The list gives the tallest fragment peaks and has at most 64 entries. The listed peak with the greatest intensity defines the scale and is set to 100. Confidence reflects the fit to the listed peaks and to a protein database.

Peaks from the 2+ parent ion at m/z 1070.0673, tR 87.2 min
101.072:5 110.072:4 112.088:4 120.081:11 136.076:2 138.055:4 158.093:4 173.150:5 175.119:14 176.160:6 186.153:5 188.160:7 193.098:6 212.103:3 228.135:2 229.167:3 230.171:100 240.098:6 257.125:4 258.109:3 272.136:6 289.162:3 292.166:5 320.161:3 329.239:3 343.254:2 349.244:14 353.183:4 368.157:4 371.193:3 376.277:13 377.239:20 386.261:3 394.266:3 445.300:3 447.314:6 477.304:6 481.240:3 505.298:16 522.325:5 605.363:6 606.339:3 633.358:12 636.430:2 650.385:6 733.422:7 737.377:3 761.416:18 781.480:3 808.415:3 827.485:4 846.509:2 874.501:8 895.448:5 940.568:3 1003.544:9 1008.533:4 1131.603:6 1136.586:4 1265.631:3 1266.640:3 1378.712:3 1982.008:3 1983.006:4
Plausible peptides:
1) (tmt)-FQQQLEQLSAMGFLNR	0.99
Intensity explained: 72%
Bond coverage: 13 of 15
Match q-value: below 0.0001
Protein: Ubiquilin-1 (Ubqln1, Q8R317)
Location: 540-555
Protein's organism: Mus musculus
Ion assignments: imm(Q) = 101.072 | imm(R-NH3) = 112.088 | imm(F) = 120.081 | y1-NH3 = 158.093 | y1 = 175.119 | int. LN = 228.135 | whole tag = 230.171 | int. EQ-H2O = 240.098 | int. QQ = 257.125 | int. EQ = 258.109 | y2-NH3 = 272.136 | y2 = 289.162 | a1 = 349.244 | int. QLE-H2O = 353.183 | int. QLE = 371.193 | b1 = 377.239 | a2 = 477.304 | b2 = 505.298 | a3 = 605.363 | y5 = 606.339 | b3 = 633.358 | a4 = 733.422 | y6 = 737.377 | b4 = 761.416 | y7 = 808.415 | a5 = 846.509 | b5 = 874.501 | y8 = 895.448 | b6 = 1003.544 | y9 = 1008.533 | b7 = 1131.603 | y10 = 1136.586 | y11 = 1265.631 | y11+i = 1266.640 | y12 = 1378.712

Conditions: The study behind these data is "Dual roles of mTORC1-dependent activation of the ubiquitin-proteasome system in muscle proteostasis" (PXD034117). Biological source: Mus musculus. Recorded for this sample: material: skeletal muscle. The enzyme used for digestion was trypsin. The mass spectrometer was Q Exactive HF.